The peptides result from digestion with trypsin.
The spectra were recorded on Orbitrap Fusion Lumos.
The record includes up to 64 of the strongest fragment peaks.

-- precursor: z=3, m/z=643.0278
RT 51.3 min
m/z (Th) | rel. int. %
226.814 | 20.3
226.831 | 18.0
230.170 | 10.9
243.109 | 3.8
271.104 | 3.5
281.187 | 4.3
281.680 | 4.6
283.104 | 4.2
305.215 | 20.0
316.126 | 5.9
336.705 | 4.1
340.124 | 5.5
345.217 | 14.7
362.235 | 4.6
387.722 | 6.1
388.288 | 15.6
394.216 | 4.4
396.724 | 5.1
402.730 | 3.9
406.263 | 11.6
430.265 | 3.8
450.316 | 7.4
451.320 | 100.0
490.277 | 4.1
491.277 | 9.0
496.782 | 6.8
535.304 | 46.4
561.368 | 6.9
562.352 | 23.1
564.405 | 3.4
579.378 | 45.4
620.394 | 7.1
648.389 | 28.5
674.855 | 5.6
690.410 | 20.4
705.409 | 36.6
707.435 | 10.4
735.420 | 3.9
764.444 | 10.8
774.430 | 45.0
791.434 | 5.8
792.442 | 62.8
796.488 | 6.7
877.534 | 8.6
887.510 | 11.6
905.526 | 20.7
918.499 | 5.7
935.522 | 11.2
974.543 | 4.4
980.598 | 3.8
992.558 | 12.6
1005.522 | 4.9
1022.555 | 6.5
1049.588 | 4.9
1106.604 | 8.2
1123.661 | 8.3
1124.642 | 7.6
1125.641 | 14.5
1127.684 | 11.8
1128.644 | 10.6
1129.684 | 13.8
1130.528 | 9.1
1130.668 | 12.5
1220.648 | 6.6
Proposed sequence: [TMTpro]-TQ[Deamidated]IGSLSGGNQQK[TMTpro]
Confidence in the match: 99%
Elemental formula: C69[13C]14H141N19[15N]4O28
Share of listed intensity explained: 69%
Backbone bonds with an ion: 12 of 12
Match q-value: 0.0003
Precursor neutral mass: 1926.062 Da
Annotation:
- 451.320: y1+ +K[TMTpro]
- 579.378: y2+ +Q
- 707.435: y3+ +Q
- 935.522: y6+ +GGN
- 1022.555: y7+ +S
- 406.263: b1+ +[TMTpro]-T
- 535.304: b2+ +Q[Deamidated]
- 648.389: b3+ +I
- 705.409: b4+ +G
- 792.442: b5+ +S
- 905.526: b6+ +L
- 992.558: b7+ +S
- 1049.588: b8+ +G
- 1106.604: b9+ +G
- 1220.648: b10+ +N
- 561.368: y2-H2O+
- 562.352: y2-NH3+
- 281.680: y2-NH3++
- 690.410: y3-NH3+
- 402.730: y4-NH3++
- 918.499: y6-NH3+
- 1005.522: y7-NH3+
- 774.430: b5-H2O+
- 887.510: b6-H2O+
- 974.543: b7-H2O+
- 620.394: a3+
- 764.444: a5+
- 877.534: a6+
- 243.109: internal NQ
- 316.126: internal SGGN
- 305.215: tag ion